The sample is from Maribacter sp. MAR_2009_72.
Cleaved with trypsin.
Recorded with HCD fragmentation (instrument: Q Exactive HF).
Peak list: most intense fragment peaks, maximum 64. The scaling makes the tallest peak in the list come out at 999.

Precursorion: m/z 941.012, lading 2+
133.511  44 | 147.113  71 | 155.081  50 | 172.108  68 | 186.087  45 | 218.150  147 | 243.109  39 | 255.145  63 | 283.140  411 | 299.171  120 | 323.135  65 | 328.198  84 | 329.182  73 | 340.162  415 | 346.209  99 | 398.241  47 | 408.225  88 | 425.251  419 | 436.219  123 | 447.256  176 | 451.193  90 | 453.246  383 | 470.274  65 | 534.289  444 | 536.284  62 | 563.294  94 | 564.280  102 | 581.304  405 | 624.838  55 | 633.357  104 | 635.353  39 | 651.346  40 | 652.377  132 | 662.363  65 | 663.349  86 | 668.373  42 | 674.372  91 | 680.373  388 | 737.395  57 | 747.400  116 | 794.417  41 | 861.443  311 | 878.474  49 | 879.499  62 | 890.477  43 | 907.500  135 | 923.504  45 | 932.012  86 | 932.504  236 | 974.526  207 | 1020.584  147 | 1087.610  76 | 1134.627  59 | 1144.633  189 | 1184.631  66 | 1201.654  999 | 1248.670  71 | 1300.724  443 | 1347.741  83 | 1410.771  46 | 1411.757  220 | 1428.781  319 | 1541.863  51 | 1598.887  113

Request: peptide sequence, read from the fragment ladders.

The precursor is at m/z 941.012, its charge is 2+, and its neutral mass is 1880.009 Da.

We read the y series from the C-terminus, starting from water plus a proton (19.018):
y1 147.113: +128.095 = K
y2 218.150: +71.037 = A
y3 346.209: +128.059 = Q
y4 447.256: +101.047 = T
y5 534.289: +87.033 = S
y6 633.357: +99.068 = V
y7 747.400: +114.043 = N
y8 861.443: +114.043 = N
y9 974.526: +113.083 = L/I
y10 1087.610: +113.084 = L/I
y11 1144.633: +57.023 = G
y12 1201.654: +57.021 = G
y13 1300.724: +99.070 = V
y14 1428.781: +128.057 = Q
y15 1541.863: +113.082 = L/I
y16 1598.887: +57.024 = G
Remainder from the last y ion to MH+: 282.13 = a gap that this step does not resolve

b series, read from the N-terminus, beginning at a proton (1.007):
b2 155.081: +154.074 = tentatively G + P, order unknown
b3 283.140: +128.059 = Q
b4 340.162: +57.022 = G
b5 453.246: +113.084 = L/I
b6 581.304: +128.058 = Q
b7 680.373: +99.069 = V
b8 737.395: +57.022 = G
b9 794.417: +57.022 = G
b10 907.500: +113.083 = L/I
b11 1020.584: +113.084 = L/I
b12 1134.627: +114.043 = N
b13 1248.670: +114.043 = N
b14 1347.741: +99.071 = V

That gives <gap 154.074>QGLQVGGLLNNVSTQAK; these steps do not settle the rest. L is written for L/I.

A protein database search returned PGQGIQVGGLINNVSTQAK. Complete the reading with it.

154.074 Da is PG, whose residues add up to 154.074.
The whole peptide comes to 1880.012 Da, against 1880.009 measured.

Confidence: almost certain, 99%
Peak annotations: y1 at 147.113; y2 at 218.150; y3 at 346.209; y4 at 447.256; y5 at 534.289; y6 at 633.357; y7 at 747.400; y8 at 861.443; y9 at 974.526; y10 at 1087.610; y11 at 1144.633; y12 at 1201.654; y13 at 1300.724; y14 at 1428.781; y15 at 1541.863; y16 at 1598.887; b2 at 155.081; b3 at 283.140; b4 at 340.162; b5 at 453.246; b6 at 581.304; b7 at 680.373; b8 at 737.395; b9 at 794.417; b10 at 907.500; b11 at 1020.584; b12 at 1134.627; b13 at 1248.670; b14 at 1347.741; y3-18 at 328.198; y3-17 at 329.182; y12-17 at 1184.631; y14-18 at 1410.771; y14-17 at 1411.757; b4-17 at 323.135; b5-17 at 436.219; b6-18 at 563.294; b6-17 at 564.280; b7-18 at 662.363; b7-17 at 663.349; b10-17 at 890.477; a3 at 255.145; a5 at 425.251; a7 at 652.377; a10 at 879.499; precursor-18^2 at 932.012; precursor-17^2 at 932.504; int(GQ) at 186.087; int(GQG) at 243.109; int(QGI) at 299.171; int(GIQV) at 398.241